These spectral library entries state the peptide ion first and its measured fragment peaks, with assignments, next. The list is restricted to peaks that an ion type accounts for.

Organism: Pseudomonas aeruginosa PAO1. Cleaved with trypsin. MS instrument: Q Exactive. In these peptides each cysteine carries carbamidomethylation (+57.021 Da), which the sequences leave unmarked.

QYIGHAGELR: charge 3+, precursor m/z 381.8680
158.093 | 8 (y1-NH3) / 175.118 | 56 (y1) / 274.119 | 11 (b2-H2O) / 288.203 | 46 (y2) / 291.144 | 12 (b5-H2O++) /
341.686 | 10 (y6++) / 370.197 | 30 (y7++) / 375.865 | 7 (precursor-H2O+++) / 417.247 | 9 (y3) / 444.226 | 23 (b4-H2O) /
474.268 | 44 (y4) / 545.303 | 100 (y5)
Assignment confidence: confident

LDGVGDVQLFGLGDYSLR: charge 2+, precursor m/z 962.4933
157.097 | 7 (int(GV)) / 175.119 | 20 (y1) / 201.122 | 6 (a2) / 228.134 | 9 (int(VQ)) / 229.118 | 23 (b2) /
242.150 | 4 (int(QL)) / 272.123 | 23 (int(DGV)) / 286.139 | 52 (b3) / 288.202 | 6 (y2) / 329.144 | 18 (int(DGVG)) /
343.162 | 7 (int(DVQ)) / 357.212 | 25 (a4) / 367.197 | 5 (b4-H2O) / 375.234 | 9 (y3) / 385.208 | 10 (b4) /
400.183 | 5 (int(GDVQ)) / 538.298 | 61 (y4) / 539.245 | 14 (b6-H2O) / 557.256 | 12 (b6) / 628.330 | 6 (a7) /
638.312 | 7 (b7-H2O) / 653.323 | 7 (y5) / 656.325 | 8 (b7) / 710.344 | 46 (y6) / 766.374 | 5 (b8-H2O) /
784.381 | 9 (b8) / 823.426 | 14 (y7) / 863.428 | 4 (y8-NH3) / 880.450 | 90 (y8) / 1027.517 | 100 (y9) /
1140.602 | 58 (y10) / 1250.648 | 11 (y11-H2O) / 1251.634 | 21 (y11-NH3) / 1268.659 | 64 (y11) / 1367.729 | 34 (y12) /
1482.757 | 14 (y13) / 1483.764 | 15 (y13 13C) / 1539.774 | 48 (y14) / 1540.778 | 50 (y14 13C)
Assignment confidence: confident